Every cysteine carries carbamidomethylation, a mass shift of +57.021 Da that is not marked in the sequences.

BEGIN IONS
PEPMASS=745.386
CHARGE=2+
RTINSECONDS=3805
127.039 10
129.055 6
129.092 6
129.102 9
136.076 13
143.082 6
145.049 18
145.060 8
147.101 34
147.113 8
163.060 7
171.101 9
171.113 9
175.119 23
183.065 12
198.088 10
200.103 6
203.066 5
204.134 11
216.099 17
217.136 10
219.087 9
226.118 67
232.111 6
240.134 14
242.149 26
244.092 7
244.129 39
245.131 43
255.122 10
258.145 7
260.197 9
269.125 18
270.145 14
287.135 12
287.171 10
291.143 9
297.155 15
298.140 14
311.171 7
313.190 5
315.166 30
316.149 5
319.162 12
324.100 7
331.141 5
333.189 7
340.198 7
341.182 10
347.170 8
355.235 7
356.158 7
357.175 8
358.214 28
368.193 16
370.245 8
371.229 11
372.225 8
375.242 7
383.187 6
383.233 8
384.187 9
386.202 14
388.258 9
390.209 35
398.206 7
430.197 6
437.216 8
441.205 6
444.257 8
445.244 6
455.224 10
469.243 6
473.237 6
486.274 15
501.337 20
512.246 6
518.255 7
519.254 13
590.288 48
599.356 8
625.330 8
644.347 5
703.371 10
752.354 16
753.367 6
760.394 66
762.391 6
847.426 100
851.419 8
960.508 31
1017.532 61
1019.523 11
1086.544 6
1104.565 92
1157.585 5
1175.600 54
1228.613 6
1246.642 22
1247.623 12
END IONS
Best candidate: GSVAASGLSGIAEGSAR
ID confidence: 99%
Chemical formula: C60H104N20O24; Calculated mass: 1488.7532 Da; Matched intensity: 59%; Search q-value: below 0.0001; Protein: Cilia- and flagella-associated protein 69 ARM repeats domain-containing protein (CHLRE_03g168200v5, A0A2K3DWV9); Precursor neutral mass: 1488.757 Da
Identified fragments:
mz,ion
175.119,y1+
333.189,y3+
390.209,y4+
519.254,y5+
590.288,y6+
703.371,y7+
760.394,y8+
847.426,y9+
960.508,y10+
1017.532,y11+
1104.565,y12+
1175.600,y13+
1246.642,y14+
145.060,b2+
244.129,b3+
315.166,b4+
386.202,b5+
473.237,b6+
1157.585,b14+
1086.544,y12-H2O+
226.118,b3-H2O+
297.155,b4-H2O+
368.193,b5-H2O+
455.224,b6-H2O+
512.246,b7-H2O+
625.330,b8-H2O+
287.171,a4+
445.244,a6+
143.082,internal-AA
171.113,internal-VA
198.088,internal-ASG-H2O
216.099,internal-ASG
240.134,internal-SVA-H2O
242.149,internal-VAA
258.145,internal-SVA
287.135,internal-AASG
371.229,internal-LSGI

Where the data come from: Sample source (organism): Chlamydomonas reinhardtii. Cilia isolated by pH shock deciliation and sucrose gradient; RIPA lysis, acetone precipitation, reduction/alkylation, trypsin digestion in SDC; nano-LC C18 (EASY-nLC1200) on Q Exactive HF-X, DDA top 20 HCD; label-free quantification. Conditions of this sample: strain: 21gr (CC-1690, mt+); genotype: wild type; material: cilia. Peptides were produced with trypsin as the protease. The technique used to fragment the peptides was HCD.